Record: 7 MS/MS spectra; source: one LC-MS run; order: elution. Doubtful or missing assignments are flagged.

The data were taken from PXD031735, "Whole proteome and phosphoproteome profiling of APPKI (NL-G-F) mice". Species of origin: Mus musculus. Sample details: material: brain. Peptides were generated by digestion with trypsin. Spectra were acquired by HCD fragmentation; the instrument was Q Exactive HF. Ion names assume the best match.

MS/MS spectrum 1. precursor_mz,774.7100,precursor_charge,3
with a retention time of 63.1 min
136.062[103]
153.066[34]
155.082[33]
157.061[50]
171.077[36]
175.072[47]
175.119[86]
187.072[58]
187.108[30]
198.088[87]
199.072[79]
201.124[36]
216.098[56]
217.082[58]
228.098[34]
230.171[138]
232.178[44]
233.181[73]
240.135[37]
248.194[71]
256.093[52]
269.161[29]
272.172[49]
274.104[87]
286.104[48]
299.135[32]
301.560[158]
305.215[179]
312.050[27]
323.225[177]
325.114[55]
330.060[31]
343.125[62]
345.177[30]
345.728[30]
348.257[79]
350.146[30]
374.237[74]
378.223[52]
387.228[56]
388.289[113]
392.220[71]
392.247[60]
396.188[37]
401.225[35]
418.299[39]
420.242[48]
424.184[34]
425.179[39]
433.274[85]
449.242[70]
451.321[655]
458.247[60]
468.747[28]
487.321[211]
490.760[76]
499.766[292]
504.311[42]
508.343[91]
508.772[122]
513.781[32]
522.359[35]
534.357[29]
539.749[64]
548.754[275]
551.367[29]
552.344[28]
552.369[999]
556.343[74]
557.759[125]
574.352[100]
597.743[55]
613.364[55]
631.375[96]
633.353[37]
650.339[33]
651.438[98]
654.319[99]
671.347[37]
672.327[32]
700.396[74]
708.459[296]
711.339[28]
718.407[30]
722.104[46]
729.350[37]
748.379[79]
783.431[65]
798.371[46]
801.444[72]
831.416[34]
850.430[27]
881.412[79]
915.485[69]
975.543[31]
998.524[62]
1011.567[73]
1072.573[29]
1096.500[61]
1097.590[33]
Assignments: {"552.369": "y2", "451.321": "y1", "708.459": "y4", "487.321": "b2-H3PO4", "305.215": "whole tag", "574.352": "b3-H3PO4", "654.319": "b3-H2O", "651.438": "y3", "631.375": "b4-H3PO4", "274.104": "int SEG", "1011.567": "y7", "256.093": "int SEG-H2O", "798.371": "b5-H2O", "729.350": "b4", "672.327": "b3", "345.177": "int LSGS", "345.728": "y4-H2O 2+", "718.407": "b5-H3PO4", "534.357": "y2-H2O", "711.339": "b4-H2O"}
Sequence: [TMTpro]-S[Phospho]LSGST[Phospho]NTVSSEGVTK[TMTpro] - 35%; alternatively [TMTpro]-S[Phospho]LSGSTNT[Phospho]VSSEGVTK[TMTpro] - 25%; alternatively [TMTpro]-S[Phospho]LSGS[Phospho]TNTVSSEGVTK[TMTpro] - 15%; alternatively [TMTpro]-SLS[Phospho]GSTNT[Phospho]VSSEGVTK[TMTpro] - 10%
Organism: Mus musculus

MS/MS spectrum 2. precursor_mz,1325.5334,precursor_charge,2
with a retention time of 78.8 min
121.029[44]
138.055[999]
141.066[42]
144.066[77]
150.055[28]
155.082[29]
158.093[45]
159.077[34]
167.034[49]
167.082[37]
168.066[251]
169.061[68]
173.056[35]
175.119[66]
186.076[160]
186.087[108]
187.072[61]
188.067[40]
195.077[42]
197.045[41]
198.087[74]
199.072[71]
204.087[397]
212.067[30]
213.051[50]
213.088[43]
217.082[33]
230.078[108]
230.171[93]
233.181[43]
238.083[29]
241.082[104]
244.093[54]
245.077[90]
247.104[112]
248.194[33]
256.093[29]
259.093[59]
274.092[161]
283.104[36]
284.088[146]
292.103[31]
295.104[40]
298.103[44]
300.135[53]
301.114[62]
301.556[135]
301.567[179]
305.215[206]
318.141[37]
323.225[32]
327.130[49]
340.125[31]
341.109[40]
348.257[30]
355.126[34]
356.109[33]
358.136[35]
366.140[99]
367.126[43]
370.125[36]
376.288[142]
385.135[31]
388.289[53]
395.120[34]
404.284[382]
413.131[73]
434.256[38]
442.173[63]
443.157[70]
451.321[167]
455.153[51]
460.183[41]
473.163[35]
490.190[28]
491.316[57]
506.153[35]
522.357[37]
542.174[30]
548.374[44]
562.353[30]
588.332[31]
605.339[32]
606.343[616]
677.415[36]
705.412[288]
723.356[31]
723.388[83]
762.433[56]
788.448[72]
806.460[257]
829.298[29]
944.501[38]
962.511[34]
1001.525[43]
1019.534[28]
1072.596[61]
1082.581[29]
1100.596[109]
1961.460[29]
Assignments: {"606.343": "b3", "404.284": "b1", "705.412": "b4", "806.460": "b5", "305.215": "whole tag", "376.288": "a1", "247.104": "y2", "230.078": "y2-NH3", "788.448": "b5-H2O", "301.114": "y3-NH3", "491.316": "b2", "244.093": "int GDA", "455.153": "int VTS[Phospho]S", "318.141": "y3", "677.415": "a4", "358.136": "int GDAN", "473.163": "y5-NH3", "962.511": "b7-H3PO4", "588.332": "b3-H2O", "490.190": "y5", "1019.534": "b8-H3PO4"}
Sequence: [TMTpro]-VSDVTS[Phospho]SGVQS[Phospho]FDEEEGDANN - 60%; alternatively [TMTpro]-VSDVTSS[Phospho]GVQS[Phospho]FDEEEGDANN - 25%
Organism: Mus musculus

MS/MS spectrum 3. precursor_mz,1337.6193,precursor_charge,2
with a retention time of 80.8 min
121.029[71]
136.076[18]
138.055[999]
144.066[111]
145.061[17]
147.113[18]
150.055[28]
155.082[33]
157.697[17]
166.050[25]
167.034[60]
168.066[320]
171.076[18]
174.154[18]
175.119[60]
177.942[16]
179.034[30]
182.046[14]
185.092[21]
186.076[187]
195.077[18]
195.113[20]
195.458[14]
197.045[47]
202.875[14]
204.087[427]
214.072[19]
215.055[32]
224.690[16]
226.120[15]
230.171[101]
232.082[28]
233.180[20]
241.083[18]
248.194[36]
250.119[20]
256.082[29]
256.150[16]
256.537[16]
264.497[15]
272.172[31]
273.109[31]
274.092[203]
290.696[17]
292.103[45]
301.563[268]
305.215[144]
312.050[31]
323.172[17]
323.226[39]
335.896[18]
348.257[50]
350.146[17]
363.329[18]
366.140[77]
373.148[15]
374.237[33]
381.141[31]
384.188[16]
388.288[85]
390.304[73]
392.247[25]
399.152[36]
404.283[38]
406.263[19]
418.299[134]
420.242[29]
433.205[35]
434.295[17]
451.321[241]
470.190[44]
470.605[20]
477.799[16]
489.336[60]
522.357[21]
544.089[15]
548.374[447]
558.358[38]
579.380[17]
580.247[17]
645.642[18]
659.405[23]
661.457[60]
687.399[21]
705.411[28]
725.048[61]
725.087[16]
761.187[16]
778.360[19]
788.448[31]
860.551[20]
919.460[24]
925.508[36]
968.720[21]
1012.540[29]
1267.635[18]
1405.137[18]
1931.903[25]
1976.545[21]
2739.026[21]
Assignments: {"548.374": "y2", "451.321": "y1", "305.215": "whole tag", "418.299": "b1", "390.304": "a1", "489.336": "b2", "661.457": "y3", "558.358": "b3-H2O", "925.508": "b6-H3PO4", "788.448": "b5-H3PO4", "1012.540": "b7-H3PO4", "705.411": "b4", "687.399": "b4-H2O", "136.076": "imm(Y)", "434.295": "y1-NH3"}
Sequence: [TMTpro]-IASET[Phospho]HSEGSEY[Phospho]EELPK[TMTpro] - 30%; alternatively [TMTpro]-IASET[Phospho]HSEGS[Phospho]EYEELPK[TMTpro] - 25%; alternatively [TMTpro]-IASETHS[Phospho]EGSEY[Phospho]EELPK[TMTpro] - 15%; alternatively [TMTpro]-IASETHS[Phospho]EGS[Phospho]EYEELPK[TMTpro] - 10%

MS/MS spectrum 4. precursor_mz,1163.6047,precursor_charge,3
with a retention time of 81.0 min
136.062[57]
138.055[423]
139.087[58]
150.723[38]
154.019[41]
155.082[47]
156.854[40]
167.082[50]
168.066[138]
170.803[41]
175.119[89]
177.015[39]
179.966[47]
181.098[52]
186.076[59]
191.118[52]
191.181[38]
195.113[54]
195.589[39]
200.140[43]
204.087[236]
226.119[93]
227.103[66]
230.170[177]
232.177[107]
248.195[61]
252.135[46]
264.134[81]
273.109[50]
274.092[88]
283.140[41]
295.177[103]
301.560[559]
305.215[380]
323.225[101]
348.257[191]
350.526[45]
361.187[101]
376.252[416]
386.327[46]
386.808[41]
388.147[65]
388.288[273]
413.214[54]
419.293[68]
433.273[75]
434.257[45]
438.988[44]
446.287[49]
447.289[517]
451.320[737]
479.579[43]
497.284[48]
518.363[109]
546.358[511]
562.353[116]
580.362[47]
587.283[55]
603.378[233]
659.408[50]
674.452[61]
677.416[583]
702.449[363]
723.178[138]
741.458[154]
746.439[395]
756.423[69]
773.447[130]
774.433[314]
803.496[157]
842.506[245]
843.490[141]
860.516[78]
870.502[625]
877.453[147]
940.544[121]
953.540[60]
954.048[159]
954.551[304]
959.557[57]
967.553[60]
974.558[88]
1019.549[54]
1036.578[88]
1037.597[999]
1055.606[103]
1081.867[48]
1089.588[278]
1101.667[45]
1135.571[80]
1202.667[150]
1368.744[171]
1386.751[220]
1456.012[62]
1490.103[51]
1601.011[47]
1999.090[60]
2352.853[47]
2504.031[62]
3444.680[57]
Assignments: {"1037.597": "y7-H3PO4", "451.320": "y1", "870.502": "int PPNK[TMTpro]E", "677.416": "y3", "447.289": "b2", "546.358": "b3", "376.252": "b1", "746.439": "y4-H3PO4", "305.215": "whole tag", "702.449": "b5", "954.551": "y12-H3PO4 2+ isotope", "1089.588": "b9", "842.506": "b7-H2O", "603.378": "b4", "1386.751": "b12-H3PO4", "348.257": "a1", "954.048": "y12-H3PO4 2+", "803.496": "b6", "741.458": "int PPNK[TMTpro]", "1202.667": "b10", "843.490": "y5-H3PO4", "773.447": "int PNK[TMTpro]E", "940.544": "y6-H3PO4", "562.353": "y2-H2O", "518.363": "a3", "974.558": "b8", "1135.571": "y7", "860.516": "b7", "419.293": "a2", "227.103": "int EP", "388.147": "int TGND", "674.452": "a5", "967.553": "int PPNK[TMTpro]EP", "195.113": "int PP", "659.408": "y3-H2O", "580.362": "y2"}
Sequence: [TMTpro]-AAVGVTGNDITT[Phospho]PPNK[TMTpro]EPPPS[Phospho]PEK[TMTpro] - 85%; alternatively [TMTpro]-AAVGVTGNDIT[Phospho]TPPNK[TMTpro]EPPPS[Phospho]PEK[TMTpro] - 15%
Modifications: a TMTpro tag on the N-terminus, phosphorylation on T12, a TMTpro tag on K16, phosphorylation on S21 and a TMTpro tag on K24
Organism: Mus musculus

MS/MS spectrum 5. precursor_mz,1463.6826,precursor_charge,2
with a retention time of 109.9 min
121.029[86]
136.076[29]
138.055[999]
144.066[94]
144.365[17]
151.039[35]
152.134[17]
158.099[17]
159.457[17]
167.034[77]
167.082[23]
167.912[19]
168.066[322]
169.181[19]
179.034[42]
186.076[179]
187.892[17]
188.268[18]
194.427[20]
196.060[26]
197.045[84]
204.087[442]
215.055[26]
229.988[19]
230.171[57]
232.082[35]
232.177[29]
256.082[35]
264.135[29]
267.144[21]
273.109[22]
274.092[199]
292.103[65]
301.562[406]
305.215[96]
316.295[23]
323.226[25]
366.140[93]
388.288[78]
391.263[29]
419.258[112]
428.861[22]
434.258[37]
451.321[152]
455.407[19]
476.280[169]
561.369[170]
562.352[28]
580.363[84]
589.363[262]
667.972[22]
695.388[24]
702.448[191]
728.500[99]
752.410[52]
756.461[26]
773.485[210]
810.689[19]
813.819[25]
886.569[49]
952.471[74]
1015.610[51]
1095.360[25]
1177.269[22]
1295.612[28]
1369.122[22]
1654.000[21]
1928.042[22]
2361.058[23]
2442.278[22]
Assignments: {"589.363": "b3", "773.485": "b5", "702.448": "b4", "561.369": "a3", "476.280": "b2", "451.321": "y1", "419.258": "b1", "305.215": "whole tag", "580.363": "y2", "952.471": "y6-H3PO4", "752.410": "y4", "1015.610": "b7", "886.569": "b6", "391.263": "a1", "562.352": "y2-H2O", "756.461": "b5-NH3", "695.388": "y3"}
Sequence: [TMTpro]-NGILAIEGTGSDVDDDMS[Phospho]GDEK[TMTpro] - 95%
Modifications: a TMTpro tag on the N-terminus, phosphorylation on S18 and a TMTpro tag on K22
Organism: Mus musculus

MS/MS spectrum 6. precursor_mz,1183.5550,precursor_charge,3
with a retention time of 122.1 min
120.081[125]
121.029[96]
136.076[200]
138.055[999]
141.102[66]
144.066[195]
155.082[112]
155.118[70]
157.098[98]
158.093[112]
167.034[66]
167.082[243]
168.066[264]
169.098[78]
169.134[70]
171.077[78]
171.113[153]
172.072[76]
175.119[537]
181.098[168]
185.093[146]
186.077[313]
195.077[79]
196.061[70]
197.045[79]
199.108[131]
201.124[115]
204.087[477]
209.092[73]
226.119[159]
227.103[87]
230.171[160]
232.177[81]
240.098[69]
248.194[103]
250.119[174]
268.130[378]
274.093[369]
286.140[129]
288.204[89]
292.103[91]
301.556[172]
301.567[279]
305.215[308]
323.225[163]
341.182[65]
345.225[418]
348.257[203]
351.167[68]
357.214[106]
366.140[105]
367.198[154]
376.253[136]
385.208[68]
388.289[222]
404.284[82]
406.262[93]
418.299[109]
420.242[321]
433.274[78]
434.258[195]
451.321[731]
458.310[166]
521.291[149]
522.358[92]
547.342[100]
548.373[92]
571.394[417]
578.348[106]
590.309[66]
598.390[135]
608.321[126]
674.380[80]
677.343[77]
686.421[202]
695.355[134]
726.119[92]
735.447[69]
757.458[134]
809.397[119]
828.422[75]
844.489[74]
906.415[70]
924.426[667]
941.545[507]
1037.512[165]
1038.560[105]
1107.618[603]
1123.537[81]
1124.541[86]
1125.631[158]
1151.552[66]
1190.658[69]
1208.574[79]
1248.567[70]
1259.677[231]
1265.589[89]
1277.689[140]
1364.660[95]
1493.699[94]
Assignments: {"924.426": "b6", "1107.618": "y11-H3PO4", "175.119": "y1", "941.545": "y9", "345.225": "y3", "571.394": "y5", "268.130": "int GVE-H2O", "420.242": "b1", "305.215": "whole tag", "686.421": "y6", "458.310": "y4", "1037.512": "b7", "521.291": "b2", "695.355": "b4", "757.458": "y7", "286.140": "int GVE", "608.321": "b3", "809.397": "b5", "158.093": "y1-NH3", "1364.660": "b11", "1493.699": "b12", "288.204": "y2", "1265.589": "b10", "1208.574": "b9", "677.343": "b4-H2O", "844.489": "y8", "906.415": "b6-H2O", "1248.567": "b10-NH3", "385.208": "int PSTV", "1151.552": "b8", "590.309": "b3-H2O"}
Sequence: [TMTpro]-DTSSNDINGGVEPTPSTVST[Phospho]PS[Phospho]PSADLLGLR - 30%; alternatively [TMTpro]-DTSSNDINGGVEPT[Phospho]PSTVST[Phospho]PSPSADLLGLR - 10%; alternatively [TMTpro]-DTSSNDINGGVEPT[Phospho]PSTVSTPS[Phospho]PSADLLGLR - 10%; alternatively [TMTpro]-DTSSNDINGGVEPTPSTVS[Phospho]TPS[Phospho]PSADLLGLR - 10%

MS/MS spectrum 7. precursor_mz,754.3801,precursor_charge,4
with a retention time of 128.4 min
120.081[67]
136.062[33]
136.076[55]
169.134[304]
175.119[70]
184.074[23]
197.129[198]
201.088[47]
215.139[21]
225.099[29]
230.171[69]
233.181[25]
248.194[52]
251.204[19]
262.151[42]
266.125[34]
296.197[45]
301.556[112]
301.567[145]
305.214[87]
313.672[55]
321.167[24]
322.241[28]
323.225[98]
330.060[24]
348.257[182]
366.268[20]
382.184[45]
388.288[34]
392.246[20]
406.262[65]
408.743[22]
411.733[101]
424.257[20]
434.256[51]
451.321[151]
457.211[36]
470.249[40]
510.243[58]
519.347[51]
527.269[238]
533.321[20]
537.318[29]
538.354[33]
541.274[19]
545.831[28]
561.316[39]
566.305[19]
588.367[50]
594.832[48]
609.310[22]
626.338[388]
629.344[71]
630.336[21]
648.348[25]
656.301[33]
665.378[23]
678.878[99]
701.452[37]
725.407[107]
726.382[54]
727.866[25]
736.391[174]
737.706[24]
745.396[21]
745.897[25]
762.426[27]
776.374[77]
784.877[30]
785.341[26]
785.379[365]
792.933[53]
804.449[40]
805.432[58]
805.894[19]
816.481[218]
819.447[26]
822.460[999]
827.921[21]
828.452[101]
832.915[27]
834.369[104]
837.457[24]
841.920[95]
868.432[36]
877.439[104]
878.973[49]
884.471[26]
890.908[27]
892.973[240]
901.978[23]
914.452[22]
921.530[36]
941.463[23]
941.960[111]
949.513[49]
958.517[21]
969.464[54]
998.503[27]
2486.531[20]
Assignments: {"822.460": "y8", "626.338": "y6", "785.379": "b11-H3PO4 2+", "169.134": "int VP-CO", "527.269": "y5", "816.481": "b5-H3PO4", "197.129": "int VP", "941.960": "b14-H3PO4 2+", "725.407": "y7", "834.369": "b11 2+", "877.439": "b13-H3PO4 2+", "411.733": "y8 2+", "841.920": "b12-H3PO4 2+", "305.214": "whole tag", "175.119": "y1", "406.262": "b1", "510.243": "y5-NH3", "805.432": "y8-NH3", "313.672": "y6 2+", "519.347": "b2", "588.367": "b3-H3PO4", "594.832": "b8-H3PO4 2+", "201.088": "int AE", "382.184": "y3-NH3", "296.197": "int VPV", "262.151": "y2", "470.249": "y4", "804.449": "y8-H2O", "561.316": "int PVVGAH", "701.452": "b4-H3PO4", "921.530": "y9", "266.125": "int GAH", "225.099": "int HS", "537.318": "b7-H3PO4 2+", "890.908": "b12 2+", "998.503": "b15-H3PO4 2+", "727.866": "b10-H3PO4 2+", "609.310": "y6-NH3", "914.452": "b5", "424.257": "int PVVGA"}
Sequence: [TMTpro]-TLS[Phospho]LDTRDS[Phospho]VDLAELVPVVGAHSR - 98%
Modifications: a TMTpro tag on the N-terminus, phosphorylation on S3 and phosphorylation on S9
Organism: Mus musculus